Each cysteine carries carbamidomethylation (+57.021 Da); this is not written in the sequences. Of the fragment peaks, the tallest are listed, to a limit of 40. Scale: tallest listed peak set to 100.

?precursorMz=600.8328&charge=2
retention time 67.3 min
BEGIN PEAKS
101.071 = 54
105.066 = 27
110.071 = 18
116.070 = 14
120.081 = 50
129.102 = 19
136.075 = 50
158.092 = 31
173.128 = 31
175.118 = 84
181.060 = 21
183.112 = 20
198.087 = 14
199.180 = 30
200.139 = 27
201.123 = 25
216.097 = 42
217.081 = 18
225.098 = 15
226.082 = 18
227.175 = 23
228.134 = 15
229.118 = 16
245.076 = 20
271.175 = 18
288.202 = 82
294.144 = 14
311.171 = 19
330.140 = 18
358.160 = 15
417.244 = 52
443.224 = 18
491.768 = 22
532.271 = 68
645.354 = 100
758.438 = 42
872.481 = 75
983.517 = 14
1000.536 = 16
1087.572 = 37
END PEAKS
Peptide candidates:
1. ISQNLIDEIR, 0.99
Modifications: none
Calculated monoisotopic mass: 1199.6510 Da
Precursor error: +0.0 ppm
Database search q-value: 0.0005
Organism: Brugia malayi
Neutral mass: 1199.651 Da
Order taken from the database: none
Peak identities: immonium Q = 101.071; y1-NH3 = 158.092; a2 = 173.128; y1 = 175.118; b2-H2O = 183.112; internal-SQ-H2O = 198.087; internal-LI-CO = 199.180; internal-NL-CO = 200.139; b2 = 201.123; internal-SQ = 216.097; internal-DE-CO = 217.081; internal-LI = 227.175; internal-NL = 228.134; internal-ID = 229.118; internal-DE = 245.076; y2-NH3 = 271.175; y2 = 288.202; b3-H2O = 311.171; internal-SQN = 330.140; internal-IDE = 358.160; y3 = 417.244; b4 = 443.224; y8-H2O++ = 491.768; y4 = 532.271; y5 = 645.354; y6 = 758.438; y7 = 872.481; y8-NH3 = 983.517; y8 = 1000.536; y9 = 1087.572

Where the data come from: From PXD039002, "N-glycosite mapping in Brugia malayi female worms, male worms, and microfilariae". organism=Brugia malayi. Sample details: material: microfilariae; time: microfilariae; treatment: PNGase F deglycosylation in 18O water; extract: total tryptic peptides (no enrichment). Protease for the digest: trypsin. Instrument = Q Exactive; fragmentation = HCD.